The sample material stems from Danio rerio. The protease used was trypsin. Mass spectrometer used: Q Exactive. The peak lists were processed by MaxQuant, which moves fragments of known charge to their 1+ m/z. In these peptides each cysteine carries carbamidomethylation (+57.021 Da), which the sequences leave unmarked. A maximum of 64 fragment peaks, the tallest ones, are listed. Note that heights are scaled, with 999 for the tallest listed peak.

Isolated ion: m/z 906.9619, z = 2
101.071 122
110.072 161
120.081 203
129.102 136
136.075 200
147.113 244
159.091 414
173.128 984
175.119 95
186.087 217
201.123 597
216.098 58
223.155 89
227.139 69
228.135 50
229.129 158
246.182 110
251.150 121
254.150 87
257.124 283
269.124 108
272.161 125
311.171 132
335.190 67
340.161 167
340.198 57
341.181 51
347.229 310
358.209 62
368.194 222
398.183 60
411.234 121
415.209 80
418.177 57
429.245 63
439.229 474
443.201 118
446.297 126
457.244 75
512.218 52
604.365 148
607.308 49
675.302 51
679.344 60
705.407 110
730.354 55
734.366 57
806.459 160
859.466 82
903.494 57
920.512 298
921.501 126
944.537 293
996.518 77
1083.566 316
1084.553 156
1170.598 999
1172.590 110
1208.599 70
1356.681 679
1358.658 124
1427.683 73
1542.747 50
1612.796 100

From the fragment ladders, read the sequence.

Neutral mass 1811.909 Da (precursor m/z 906.9619, 2+).

y fragments, read from the C-terminus, starting with one water and one proton (19.018):
y1 147.113: +128.095 = K
y2 246.182: +99.069 = V
y3 347.229: +101.047 = T
y4 446.297: +99.068 = V
y6 604.365: +158.068 = a gap, perhaps A + S, or G + T
y7 705.407: +101.042 = T
y8 806.459: +101.052 = T
y9 920.512: +114.053 = N
y10 1083.566: +163.054 = Y
y11 1170.598: +87.032 = S
y12 1356.681: +186.083 = W
y ion 1612.796: +256.115 = tentatively Q + Q
Remainder from the last y ion to MH+: 200.12 = a gap, perhaps L/I + S, or T + V

From a start of one proton (1.007), the b ions read from the N-terminal end:
b2 201.123: +200.116 = a gap, perhaps L/I + S, or T + V
b3 272.161: +71.038 = A
b ion 457.244: +185.083 = a gap, perhaps A + N, or G + Q
b ion 730.354: +273.110 = a gap, perhaps C(+57.02) + L/I, or S + W

These steps get as far as {200.116}A{185.083}WSYNTT{158.068}VTVK, leaving the gaps open.

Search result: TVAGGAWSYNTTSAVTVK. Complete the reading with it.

200.116: TV, 200.116 by calculation
185.083: GGA, 185.080 by calculation
158.068: SA, 158.069 by calculation
Calculated mass 1811.905 Da; observed 1811.909 Da.

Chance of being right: 0.99
Ion assignments:
| m/z | ion |
|---|---|
| 1170.598 | y11 |
| 173.128 | a2 |
| 1356.681 | y12 |
| 201.123 | b2 |
| 439.229 | b6-H2O |
| 159.091 | imm. W |
| 1083.566 | y10 |
| 347.229 | y3 |
| 920.512 | y9 |
| 257.124 | internal-AGGA |
| 147.113 | y1 |
| 368.194 | b5-H2O |
| 186.087 | internal-AGG |
| 136.075 | imm. Y |
| 806.459 | y8 |
| 604.365 | y6 |
| 129.102 | y1-H2O |
| 311.171 | b4-H2O |
| 446.297 | y4 |
| 272.161 | b3 |
| 246.182 | y2 |
| 705.407 | y7 |
| 1612.796 | y16 |
| 254.150 | b3-H2O |
| 457.244 | b6 |
| 429.245 | a6 |
| 216.098 | internal-NT |
| 734.366 | y14-NH3++ |
| 730.354 | b8 |
| 228.135 | internal-VAG |